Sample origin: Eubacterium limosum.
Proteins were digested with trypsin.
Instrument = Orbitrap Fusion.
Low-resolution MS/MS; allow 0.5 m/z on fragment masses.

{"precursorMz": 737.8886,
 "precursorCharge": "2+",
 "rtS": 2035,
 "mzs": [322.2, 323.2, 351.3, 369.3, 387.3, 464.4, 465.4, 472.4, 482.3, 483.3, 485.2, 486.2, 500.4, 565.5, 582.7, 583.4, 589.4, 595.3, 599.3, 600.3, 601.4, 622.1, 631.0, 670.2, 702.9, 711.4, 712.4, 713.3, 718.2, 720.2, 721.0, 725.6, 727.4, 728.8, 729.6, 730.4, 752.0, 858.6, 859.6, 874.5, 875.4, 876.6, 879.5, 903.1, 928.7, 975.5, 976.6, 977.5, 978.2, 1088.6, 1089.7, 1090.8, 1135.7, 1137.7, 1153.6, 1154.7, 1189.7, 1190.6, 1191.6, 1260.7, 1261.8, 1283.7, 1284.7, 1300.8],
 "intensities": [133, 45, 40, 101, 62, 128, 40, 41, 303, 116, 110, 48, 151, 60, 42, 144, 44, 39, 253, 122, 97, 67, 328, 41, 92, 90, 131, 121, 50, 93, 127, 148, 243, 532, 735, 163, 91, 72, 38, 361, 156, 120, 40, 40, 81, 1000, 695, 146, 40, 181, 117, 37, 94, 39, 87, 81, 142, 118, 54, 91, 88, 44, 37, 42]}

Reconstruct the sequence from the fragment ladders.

Taking the precursor at m/z 737.8886 with its charge of 2+, we get a neutral mass of 1473.763 Da.

Series: y; read from: C-terminus; start: water plus a proton (19.018):
y2 322.2: +303.2 = perhaps F + R, or M(+15.99) + R (order unknown)
y3 485.2: +163.0 = Y
y4 599.3: +114.1 = N
y5 727.4: +128.1 = K/Q
y6 874.5: +147.1 = F
y7 975.5: +101.0 = T
y8 1088.6: +113.1 = L/I
y9 1189.7: +101.1 = T
y10 1260.7: +71.0 = A
Interval from the last y ion to the full peptide (MH+): 214.1 = perhaps D + V, or L/I + T (order unknown)

Beginning at a proton (1.007), read the b ions from the N-terminus:
b 387.3: +386.3 = an open gap
b 500.4: +113.1 = L/I
b 876.6: +376.2 = an open gap
b 1153.6: +277.0 = perhaps N + Y (order unknown)
b 1300.8: +147.2 = F
What remains between the final b ion and the whole peptide (MH+, less water)? 156.0 = R

These steps get as far as <214.1>ATLTF(K/Q)NYFR, leaving the gaps open. Mass does not tell L from I, so L stands for either.

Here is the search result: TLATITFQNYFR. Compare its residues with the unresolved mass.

- TL: calculated 214.132, observed 214.1
Peptide mass: 1473.762 Da (calculated).

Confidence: 98%
Ions assigned: 322.2 = y2 +FR | 485.2 = y3 +Y | 599.3 = y4 +N | 727.4 = y5 +Q | 874.5 = y6 +F | 975.5 = y7 +T | 1088.6 = y8 +I | 1189.7 = y9 +T | 595.3 = y9(2+) | 1260.7 = y10 +A | 631.0 = y10(2+) | 387.3 = b4 | 500.4 = b5 +I | 876.6 = b8 +TFQ | 1153.6 = b10 +NY | 1300.8 = b11 +F | 369.3 = b4-H2O | 482.3 = b5-H2O | 583.4 = b6-H2O | 858.6 = b8-H2O | 1135.7 = b10-H2O | 1283.7 = b11-NH3 | 472.4 = a5 | 728.8 = prec-H2O(2+) | 483.3 = b5-H2O iso1 | 486.2 = y3 iso1 | 600.3 = y4 iso1 | 875.4 = y6 iso1 | 976.6 = y7 iso1 | 1089.7 = y8 iso1 | 1154.7 = b10 iso1 | 1190.6 = y9 iso1 | 1261.8 = y10 iso1 | 1284.7 = b11-NH3 iso1